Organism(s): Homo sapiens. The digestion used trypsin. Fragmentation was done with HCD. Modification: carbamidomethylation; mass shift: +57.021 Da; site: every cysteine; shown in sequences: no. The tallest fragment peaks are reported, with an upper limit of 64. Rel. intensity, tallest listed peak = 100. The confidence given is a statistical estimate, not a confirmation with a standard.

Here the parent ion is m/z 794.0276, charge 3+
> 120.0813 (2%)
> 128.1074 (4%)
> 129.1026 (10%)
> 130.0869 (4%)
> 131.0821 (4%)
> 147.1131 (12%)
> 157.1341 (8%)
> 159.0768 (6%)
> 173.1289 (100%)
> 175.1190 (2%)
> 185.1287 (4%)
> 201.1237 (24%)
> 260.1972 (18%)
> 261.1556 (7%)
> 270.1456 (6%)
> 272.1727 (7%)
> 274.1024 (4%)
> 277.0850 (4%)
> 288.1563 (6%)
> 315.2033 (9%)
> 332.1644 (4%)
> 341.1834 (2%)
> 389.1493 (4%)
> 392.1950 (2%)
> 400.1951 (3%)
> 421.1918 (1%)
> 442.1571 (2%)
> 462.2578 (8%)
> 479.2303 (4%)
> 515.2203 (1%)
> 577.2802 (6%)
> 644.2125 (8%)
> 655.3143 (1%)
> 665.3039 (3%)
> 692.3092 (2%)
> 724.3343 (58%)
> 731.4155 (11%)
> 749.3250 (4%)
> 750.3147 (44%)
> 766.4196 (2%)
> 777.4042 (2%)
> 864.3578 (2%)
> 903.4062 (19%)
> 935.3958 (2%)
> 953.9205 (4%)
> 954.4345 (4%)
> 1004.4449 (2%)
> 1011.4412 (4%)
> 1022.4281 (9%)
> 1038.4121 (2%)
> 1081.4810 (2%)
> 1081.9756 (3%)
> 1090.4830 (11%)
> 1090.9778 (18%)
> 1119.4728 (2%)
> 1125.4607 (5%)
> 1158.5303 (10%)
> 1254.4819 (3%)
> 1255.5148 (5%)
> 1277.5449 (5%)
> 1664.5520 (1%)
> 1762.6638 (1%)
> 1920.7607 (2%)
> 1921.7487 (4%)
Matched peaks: 147.1131 y1 +K | 260.1972 y2 +I | 462.2578 y4 +SD | 577.2802 y5 +D | 692.3092 y6 +D | 903.4062 y8 +PN | 1004.4449 y9 +T | 1158.5303 y11 +PG | 953.9205 y17 2+ | 1011.4412 y18 2+ +D | 1090.4830 y20 2+ +SA | 201.1237 b2 +SI | 288.1563 b3 +S | 129.1026 y1-H2O | 130.0869 y1-NH3 | 1081.4810 y20-H2O 2+ | 270.1456 b3-H2O | 341.1834 b4-H2O | 173.1289 a2 | 131.0821 internal SA-CO | 159.0768 internal SA | 274.1024 internal SAD | 400.1951 internal DQR | 442.1571 internal PNDD | 515.2203 internal DQRD | 644.2125 internal PNDDSD | 120.0813 imm F | 1081.9756 y20-H2O 2+ iso1 | 1090.9778 y20 2+ iso1
Best candidate: SISADSFDQRDPGTPNDDSDIK
Match confidence: 0.99
Molecular formula: C97H150N28O42 | Calculated monoisotopic mass: 2379.0462 Da | Precursor error: +6.2 ppm | Matched intensity: 57% | Cleavages seen: 12 of 21 | Organism: Homo sapiens | Observed mass: 2379.061 Da | Stretches of unproven order: S1-I2, S6-D11, P12-G13, P15-N16, S19-D20